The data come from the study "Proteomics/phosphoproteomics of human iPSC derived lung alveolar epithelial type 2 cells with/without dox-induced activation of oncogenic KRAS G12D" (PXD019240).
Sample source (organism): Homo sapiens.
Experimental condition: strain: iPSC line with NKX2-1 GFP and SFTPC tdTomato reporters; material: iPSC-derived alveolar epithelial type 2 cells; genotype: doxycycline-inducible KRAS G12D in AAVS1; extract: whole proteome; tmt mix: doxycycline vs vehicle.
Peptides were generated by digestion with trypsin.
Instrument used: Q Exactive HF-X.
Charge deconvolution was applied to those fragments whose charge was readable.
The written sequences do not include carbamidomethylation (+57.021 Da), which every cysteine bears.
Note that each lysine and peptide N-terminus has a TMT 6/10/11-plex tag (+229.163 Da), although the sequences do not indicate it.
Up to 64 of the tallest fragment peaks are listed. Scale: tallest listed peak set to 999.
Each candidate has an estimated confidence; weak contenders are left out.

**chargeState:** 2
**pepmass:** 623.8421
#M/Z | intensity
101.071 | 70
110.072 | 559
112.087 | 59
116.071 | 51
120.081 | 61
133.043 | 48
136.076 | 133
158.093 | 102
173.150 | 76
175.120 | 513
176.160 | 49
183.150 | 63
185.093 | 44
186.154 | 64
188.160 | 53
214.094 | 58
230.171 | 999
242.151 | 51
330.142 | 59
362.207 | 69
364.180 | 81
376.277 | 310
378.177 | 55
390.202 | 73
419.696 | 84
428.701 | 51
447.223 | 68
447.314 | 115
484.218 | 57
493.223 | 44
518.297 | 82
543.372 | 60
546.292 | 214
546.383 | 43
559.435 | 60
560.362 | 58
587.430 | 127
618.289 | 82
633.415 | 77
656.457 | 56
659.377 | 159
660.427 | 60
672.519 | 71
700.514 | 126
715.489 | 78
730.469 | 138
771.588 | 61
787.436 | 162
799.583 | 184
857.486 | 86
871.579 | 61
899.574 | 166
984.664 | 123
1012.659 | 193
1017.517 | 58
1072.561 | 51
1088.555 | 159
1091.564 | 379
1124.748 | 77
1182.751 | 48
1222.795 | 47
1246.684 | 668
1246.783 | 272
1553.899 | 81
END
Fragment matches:
175.120	y1 +R
857.486	y8
390.202	b1 +C
447.223	b2 +G
546.292	b3 +V
659.377	b4 +L
787.436	b5 +Q
1072.561	b8 +IGD
158.093	y1-17
330.142	y3-17
362.207	a1
518.297	a3
1246.684	precursor
101.071	imm(Q)
112.087	imm(R-17)
133.043	imm(C(cam))
230.171	tag ion
Potential peptides:
1. CGVLQIGDR - 0.99
Modifications: only the fixed ones; Chemical formula: C49[13C]4H92N15[15N]O16S; Calculated monoisotopic mass: 1245.6702 Da; Precursor mass error: -0.5 ppm; Cleavages seen: 6 of 8; From protein: Glutamate receptor-interacting protein 1 (GRIP1, Q9Y3R0); Position in protein: 515-523